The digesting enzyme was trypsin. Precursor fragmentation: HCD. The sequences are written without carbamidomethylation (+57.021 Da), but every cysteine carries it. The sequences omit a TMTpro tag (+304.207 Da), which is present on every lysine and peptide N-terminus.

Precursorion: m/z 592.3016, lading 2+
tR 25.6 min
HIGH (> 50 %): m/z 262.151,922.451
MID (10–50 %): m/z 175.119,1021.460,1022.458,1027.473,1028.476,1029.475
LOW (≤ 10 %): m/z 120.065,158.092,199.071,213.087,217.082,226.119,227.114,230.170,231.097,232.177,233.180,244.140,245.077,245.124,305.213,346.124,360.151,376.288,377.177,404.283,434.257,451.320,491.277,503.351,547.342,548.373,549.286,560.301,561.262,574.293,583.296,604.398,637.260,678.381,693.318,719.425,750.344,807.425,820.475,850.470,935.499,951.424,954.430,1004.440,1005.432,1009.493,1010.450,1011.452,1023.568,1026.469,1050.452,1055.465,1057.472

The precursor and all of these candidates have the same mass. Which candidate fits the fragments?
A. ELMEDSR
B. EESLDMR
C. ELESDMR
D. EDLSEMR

(A)
b and y ion matches: 10 for A, 4 for B, 6 for C and 5 for D.

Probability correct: 0.99
Peak annotations:
m/z 158.092: y1-NH3
m/z 175.119: y1
m/z 217.082: ED-CO internal
m/z 244.140: y2-H2O
m/z 245.077: ED internal
m/z 245.124: y2-NH3
m/z 262.151: y2
m/z 305.213: intact tag
m/z 360.151: y3-NH3
m/z 377.177: y3
m/z 434.257: b1
m/z 547.342: b2
m/z 583.296: parent-H2O²⁺
m/z 637.260: y5
m/z 678.381: b3
m/z 750.344: y6
m/z 807.425: b4
m/z 922.451: b5